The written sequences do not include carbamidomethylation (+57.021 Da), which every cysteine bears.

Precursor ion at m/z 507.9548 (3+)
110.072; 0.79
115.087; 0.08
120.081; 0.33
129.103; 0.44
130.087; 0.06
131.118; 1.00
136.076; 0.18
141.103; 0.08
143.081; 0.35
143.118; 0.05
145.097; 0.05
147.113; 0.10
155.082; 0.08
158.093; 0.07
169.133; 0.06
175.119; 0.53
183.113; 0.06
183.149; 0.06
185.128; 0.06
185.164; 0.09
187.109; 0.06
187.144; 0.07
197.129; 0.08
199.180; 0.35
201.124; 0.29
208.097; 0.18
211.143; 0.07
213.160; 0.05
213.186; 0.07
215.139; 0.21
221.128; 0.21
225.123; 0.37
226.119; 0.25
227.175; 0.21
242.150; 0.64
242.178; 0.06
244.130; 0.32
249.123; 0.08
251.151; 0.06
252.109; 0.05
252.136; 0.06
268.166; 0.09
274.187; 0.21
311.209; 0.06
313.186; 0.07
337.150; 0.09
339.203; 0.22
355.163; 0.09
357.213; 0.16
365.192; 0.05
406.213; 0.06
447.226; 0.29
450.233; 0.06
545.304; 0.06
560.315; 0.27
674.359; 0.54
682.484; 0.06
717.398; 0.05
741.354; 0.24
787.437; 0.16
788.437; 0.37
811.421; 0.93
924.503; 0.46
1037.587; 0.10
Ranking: {"LQAATLLHNLGSQR": 0.99}
Mods: none
Chemical formula: C65H112N22O20
Bond coverage: 8 of 13
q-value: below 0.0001
Observed mass: 1520.843 Da
Residues the ladder does not order: L1-Q2, A4-T5, L10-Q13
Peak identities:
110.072; 0.79 immonium H
115.087; 0.08 n/a
120.081; 0.33 n/a
129.103; 0.44 n/a
130.087; 0.06 n/a
131.118; 1.00 n/a
136.076; 0.18 n/a
141.103; 0.08 n/a
143.081; 0.35 n/a
143.118; 0.05 n/a
145.097; 0.05 n/a
147.113; 0.10 n/a
155.082; 0.08 n/a
158.093; 0.07 y1-NH3
169.133; 0.06 n/a
175.119; 0.53 y1
183.113; 0.06 n/a
183.149; 0.06 n/a
185.128; 0.06 n/a
185.164; 0.09 n/a
187.109; 0.06 n/a
187.144; 0.07 n/a
197.129; 0.08 n/a
199.180; 0.35 n/a
201.124; 0.29 n/a
208.097; 0.18 n/a
211.143; 0.07 n/a
213.160; 0.05 n/a
213.186; 0.07 n/a
215.139; 0.21 n/a
221.128; 0.21 n/a
225.123; 0.37 b2-NH3
226.119; 0.25 int AAT-H2O
227.175; 0.21 n/a
242.150; 0.64 b2
242.178; 0.06 n/a
244.130; 0.32 int AAT
249.123; 0.08 n/a
251.151; 0.06 n/a
252.109; 0.05 n/a
252.136; 0.06 n/a
268.166; 0.09 n/a
274.187; 0.21 n/a
311.209; 0.06 n/a
313.186; 0.07 b3
337.150; 0.09 n/a
339.203; 0.22 n/a
355.163; 0.09 n/a
357.213; 0.16 int AATL
365.192; 0.05 int LHN
406.213; 0.06 y7++
447.226; 0.29 n/a
450.233; 0.06 n/a
545.304; 0.06 n/a
560.315; 0.27 y5
674.359; 0.54 y6
682.484; 0.06 n/a
717.398; 0.05 n/a
741.354; 0.24 n/a
787.437; 0.16 n/a
788.437; 0.37 n/a
811.421; 0.93 y7
924.503; 0.46 y8
1037.587; 0.10 y9

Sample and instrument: Sample origin: Microbacterium sp. Experimental condition: strain: HG3. Proteins were proteolysed with trypsin. Spectra were acquired on Q Exactive HF.